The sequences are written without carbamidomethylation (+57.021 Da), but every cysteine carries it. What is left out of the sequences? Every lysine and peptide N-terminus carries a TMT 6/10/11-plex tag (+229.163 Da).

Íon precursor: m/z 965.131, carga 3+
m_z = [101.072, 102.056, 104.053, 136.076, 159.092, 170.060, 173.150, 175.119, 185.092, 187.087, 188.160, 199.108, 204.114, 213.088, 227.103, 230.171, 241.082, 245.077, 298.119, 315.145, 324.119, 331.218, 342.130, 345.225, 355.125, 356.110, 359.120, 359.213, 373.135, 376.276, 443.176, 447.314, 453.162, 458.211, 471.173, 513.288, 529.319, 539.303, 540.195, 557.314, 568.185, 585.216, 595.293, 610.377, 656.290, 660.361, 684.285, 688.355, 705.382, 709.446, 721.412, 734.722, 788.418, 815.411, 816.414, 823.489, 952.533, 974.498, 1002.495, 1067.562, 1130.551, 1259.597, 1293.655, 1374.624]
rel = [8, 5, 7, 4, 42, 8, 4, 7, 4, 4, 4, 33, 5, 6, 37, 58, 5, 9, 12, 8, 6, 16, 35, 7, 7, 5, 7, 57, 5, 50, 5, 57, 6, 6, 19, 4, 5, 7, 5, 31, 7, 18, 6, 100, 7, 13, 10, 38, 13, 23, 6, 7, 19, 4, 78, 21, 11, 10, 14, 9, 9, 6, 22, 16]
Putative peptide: EPTMQWQEDPEPEDENVYAK
Certainty: 0.99
Other candidates: none
Modified residues: only the fixed ones; Theoretical neutral mass: 2892.3529 Da; Matched intensity: 88%; Backbone bonds with an ion: 16 of 19; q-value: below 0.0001; From protein: NADH dehydrogenase [ubiquinone] 1 beta subcomplex subunit 11, mitochondrial (Ndufb11, O09111); Taxon: Mus musculus
What each peak is: 376.28 -> y(1) +K | 447.31 -> y(2) +A | 610.38 -> y(3) +Y | 709.45 -> y(4) +V | 823.49 -> y(5) +N | 952.53 -> y(6) +E | 1067.56 -> y(7) +D | 1293.66 -> y(9) +PE | 359.21 -> b(1) +E | 557.31 -> b(3) +PT | 688.36 -> b(4) +M | 816.41 -> b(5) +Q | 1002.50 -> b(6) +W | 1130.55 -> b(7) +Q | 1259.60 -> b(8) +E | 1374.62 -> b(9) +D | 539.30 -> b(3)-18 | 331.22 -> a(1) | 529.32 -> a(3) | 660.36 -> a(4) | 788.42 -> a(5) | 974.50 -> a(6) | 185.09 -> internal DP-28 | 199.11 -> internal PT | 213.09 -> internal DP | 227.10 -> internal PE | 245.08 -> internal ED | 315.15 -> internal QW | 324.12 -> internal EDP-18 | 342.13 -> internal EDP | 355.13 -> internal QED-18 | 359.12 -> internal DEN | 373.14 -> internal QED | 458.21 -> internal PTMQ | 471.17 -> internal EDPE | 585.22 -> internal PEDEN | 684.29 -> internal PEDENV | 101.07 -> imm Q | 102.06 -> imm E | 104.05 -> imm M | 136.08 -> imm Y | 159.09 -> imm W | 230.17 -> intact tag

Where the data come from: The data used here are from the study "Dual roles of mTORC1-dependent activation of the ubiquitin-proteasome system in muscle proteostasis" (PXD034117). The origin of the sample is Mus musculus. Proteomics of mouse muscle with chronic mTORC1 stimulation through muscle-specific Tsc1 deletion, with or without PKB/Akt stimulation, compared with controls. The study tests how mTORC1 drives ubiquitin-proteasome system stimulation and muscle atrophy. Recorded for this sample: material: skeletal muscle. For digestion, trypsin was used. The instrument in this experiment was Q Exactive HF.